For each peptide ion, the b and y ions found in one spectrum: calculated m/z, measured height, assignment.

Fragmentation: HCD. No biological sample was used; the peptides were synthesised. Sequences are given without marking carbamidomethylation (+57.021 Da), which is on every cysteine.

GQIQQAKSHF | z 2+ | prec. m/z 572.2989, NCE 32
166.086	3	y1
186.087	100	b2
299.171	18	b3
303.145	15	y2
390.177	15	y3
423.217	6	y7^2
427.230	3	b4
479.759	17	y8^2
489.759	7	b9^2
518.272	13	y4
543.788	2	y9^2
555.289	5	b5
589.309	22	y5
626.326	4	b6
717.368	23	y6
841.453	7	b8
845.426	25	y7
958.510	26	y8

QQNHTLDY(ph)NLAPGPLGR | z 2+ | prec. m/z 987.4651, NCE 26
175.119	3	y1
232.140	4	y2
442.277	3	y4
596.352	100	y6
667.389	24	y7
722.358	3	b6
802.385	8	y14^2
859.406	15	y15^2
1137.545	21	y10
1252.572	16	y11
1365.656	16	y12
1378.579	5	b11
1466.704	14	y13
1603.763	3	y14

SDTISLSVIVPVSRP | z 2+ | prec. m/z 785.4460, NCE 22
116.071	5	y1
304.114	16	b3
359.204	8	y3
417.198	8	b4
504.230	12	b5
555.325	86	y5
617.314	18	b6
654.393	54	y6
704.346	25	b7
727.914	13	b14^2
767.477	100	y7
803.415	22	b8
866.546	61	y8
916.499	23	b9
953.578	70	y9
1015.567	19	b10
1066.662	19	y10
1153.694	26	y11

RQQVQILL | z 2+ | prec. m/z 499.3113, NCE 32
132.102	11	y1
245.186	24	y2
256.651	4	b4^2
285.167	3	b2
320.680	53	b5^2
377.222	8	b6^2
413.226	5	b3
512.294	22	b4
640.353	100	b5
753.437	96	b6
866.521	14	b7

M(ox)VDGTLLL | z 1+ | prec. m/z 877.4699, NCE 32
245.186	16	y2
247.111	100	b2
358.270	4	y3
362.138	96	b3
419.159	29	b4
520.207	89	b5
633.291	60	b6
746.375	22	b7

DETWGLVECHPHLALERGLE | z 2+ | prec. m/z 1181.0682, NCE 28
245.077	4	b2
346.124	12	b3
474.267	15	y4
589.225	15	b5
603.310	11	y5
636.346	3	y11^2
702.309	15	b6
716.394	22	y6
780.883	10	y13^2
787.431	35	y7
801.378	12	b7
830.417	22	y14^2
886.959	14	y15^2
900.515	14	y8
915.470	37	y16^2
930.420	9	b8
944.438	2	b16^2
1008.510	28	y17^2
1022.489	12	b17^2
1037.574	10	y9
1051.000	7	b18^2
1059.033	36	y18^2
1090.451	4	b9
1107.542	32	b19^2
1123.555	43	y19^2
1134.627	100	y10
1227.510	24	b10
1271.686	16	y11
1431.716	8	y12
1574.706	2	b13

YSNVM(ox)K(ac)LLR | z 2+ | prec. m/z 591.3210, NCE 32
175.119	60	y1
251.103	39	b2
288.203	49	y2
359.718	8	y5^2
365.146	29	b3
401.287	35	y3
409.252	20	y6^2
464.214	9	b4
466.273	10	y7^2
509.789	10	y8^2
571.393	71	y4
611.249	4	b5
718.428	100	y5
817.496	43	y6
931.539	47	y7
1018.571	37	y8